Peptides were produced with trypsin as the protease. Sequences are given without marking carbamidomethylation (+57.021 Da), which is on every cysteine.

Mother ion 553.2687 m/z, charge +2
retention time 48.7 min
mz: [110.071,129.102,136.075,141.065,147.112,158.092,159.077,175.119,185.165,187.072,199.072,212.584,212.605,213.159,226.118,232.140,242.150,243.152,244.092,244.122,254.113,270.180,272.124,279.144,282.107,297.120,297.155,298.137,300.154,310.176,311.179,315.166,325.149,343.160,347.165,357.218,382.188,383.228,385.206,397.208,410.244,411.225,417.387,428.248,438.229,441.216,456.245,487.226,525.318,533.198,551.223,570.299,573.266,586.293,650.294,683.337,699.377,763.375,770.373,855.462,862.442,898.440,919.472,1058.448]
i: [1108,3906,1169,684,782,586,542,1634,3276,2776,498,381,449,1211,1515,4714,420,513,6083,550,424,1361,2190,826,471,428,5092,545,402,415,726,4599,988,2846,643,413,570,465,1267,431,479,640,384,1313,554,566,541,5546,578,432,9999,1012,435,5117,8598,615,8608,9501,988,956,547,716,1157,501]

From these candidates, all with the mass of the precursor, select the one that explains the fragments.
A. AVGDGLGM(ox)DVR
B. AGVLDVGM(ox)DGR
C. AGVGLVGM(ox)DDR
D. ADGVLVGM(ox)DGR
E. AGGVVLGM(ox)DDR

The answer is ADGVLVGM(ox)DGR, option D.

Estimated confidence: 99%
Annotation: y1 at 175.119 | y2 at 232.140 | y3 at 347.165 | y5 at 551.223 | y6 at 650.294 | y7 at 763.375 | y7++ at 382.188 | y8 at 862.442 | y9 at 919.472 | b2 at 187.072 | b3 at 244.092 | b4 at 343.160 | b5 at 456.245 | y1-NH3 at 158.092 | y5-CH4SO at 487.226 | y6-CH4SO at 586.293 | y7-CH4SO at 699.377 | y9-CH4SO at 855.462 | b4-H2O at 325.149 | a2 at 159.077 | a4 at 315.166 | a5 at 428.248 | internal-VL-CO at 185.165 | internal-VL at 213.159 | internal-GVL at 270.180 | internal-DGV at 272.124 | internal-DGVL at 385.206